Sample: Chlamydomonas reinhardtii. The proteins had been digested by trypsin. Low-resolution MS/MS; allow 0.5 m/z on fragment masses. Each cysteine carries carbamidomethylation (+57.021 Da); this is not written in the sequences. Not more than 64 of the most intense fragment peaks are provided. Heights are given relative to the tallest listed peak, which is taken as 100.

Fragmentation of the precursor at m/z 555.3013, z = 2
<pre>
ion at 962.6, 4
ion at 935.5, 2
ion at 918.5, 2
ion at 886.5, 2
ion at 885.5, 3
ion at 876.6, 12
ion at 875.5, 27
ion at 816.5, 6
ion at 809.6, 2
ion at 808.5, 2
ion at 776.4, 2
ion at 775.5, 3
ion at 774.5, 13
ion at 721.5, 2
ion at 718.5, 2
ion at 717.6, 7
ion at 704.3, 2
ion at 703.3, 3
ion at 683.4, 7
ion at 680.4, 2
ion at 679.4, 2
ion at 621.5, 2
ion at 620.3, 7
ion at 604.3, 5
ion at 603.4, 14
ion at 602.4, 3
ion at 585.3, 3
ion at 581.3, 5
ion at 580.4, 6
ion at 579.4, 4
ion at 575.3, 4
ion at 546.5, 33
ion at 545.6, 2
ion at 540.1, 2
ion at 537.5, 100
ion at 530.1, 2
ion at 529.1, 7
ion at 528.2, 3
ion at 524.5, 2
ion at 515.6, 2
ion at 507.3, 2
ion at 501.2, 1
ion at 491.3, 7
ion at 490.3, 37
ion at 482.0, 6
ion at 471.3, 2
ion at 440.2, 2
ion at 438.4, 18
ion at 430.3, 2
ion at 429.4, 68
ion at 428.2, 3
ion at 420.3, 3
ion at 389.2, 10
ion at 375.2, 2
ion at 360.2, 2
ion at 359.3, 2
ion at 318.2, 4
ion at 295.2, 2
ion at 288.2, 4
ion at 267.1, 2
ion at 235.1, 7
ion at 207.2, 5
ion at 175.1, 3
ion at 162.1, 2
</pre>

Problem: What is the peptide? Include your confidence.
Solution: FSTGNITTLR - almost certain

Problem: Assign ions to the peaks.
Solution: y1 175.1, a2 207.2, b2 235.1, y2 288.2, b3-H2O 318.2, b4-H2O 375.2, y3 389.2, y8-H2O 2+ 429.4, y8 2+ 438.4, y4 490.3, y4 M+1 491.3, precursor-H2O 2+ 546.5, y5-H2O 585.3, b6-H2O 602.4, y5 603.4, y5 M+1 604.3, b6 620.3, b6 M+1 621.5, b7-H2O 703.3, y6 717.6, y6 M+1 718.5, b7 721.5, y7 774.5, y7 M+1 775.5, y8 875.5, y8 M+1 876.6, b9 935.5, y9 962.6

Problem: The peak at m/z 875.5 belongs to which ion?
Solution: The annotation at m/z 875.5 is y8, which stands for the last 8 residues (TGNITTLR), charge 1+.

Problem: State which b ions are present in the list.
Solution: b2, b6, b7 and b9.

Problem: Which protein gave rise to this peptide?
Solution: Uncharacterized protein (CHLRE_01g034100v5, A0A2K3E733), residues 188 to 197.

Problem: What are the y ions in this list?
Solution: y1, y2, y3, y4, y5, y6, y7, y8 and y9.